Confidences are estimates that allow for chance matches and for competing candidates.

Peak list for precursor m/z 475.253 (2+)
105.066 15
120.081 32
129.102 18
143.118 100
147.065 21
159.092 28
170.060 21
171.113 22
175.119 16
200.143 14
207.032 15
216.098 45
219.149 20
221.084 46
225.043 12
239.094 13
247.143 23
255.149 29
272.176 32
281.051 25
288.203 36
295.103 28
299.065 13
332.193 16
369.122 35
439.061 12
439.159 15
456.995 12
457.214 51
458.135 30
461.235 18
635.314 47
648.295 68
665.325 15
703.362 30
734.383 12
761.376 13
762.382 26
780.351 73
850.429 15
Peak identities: 332.193 y3, 461.235 y4, 703.362 y6, 850.429 y7, 247.143 b2, 129.102 y1-H2O, 219.149 a2, 120.081 F immonium
Candidate: VFIEEQGK - 90%
Monoisotopic mass: 948.4916 Da | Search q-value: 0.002 | Protein: OTU domain-containing protein CG3251 (CG3251, Q9VR20) | Residues: 338-345 | Organism: Drosophila melanogaster | Neutral mass: 948.491 Da

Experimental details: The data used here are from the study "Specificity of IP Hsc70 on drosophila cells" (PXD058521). The sample was prepared from Drosophila melanogaster. Protein digestion was performed with trypsin. MS instrument: Q Exactive HF | fragmentation: HCD.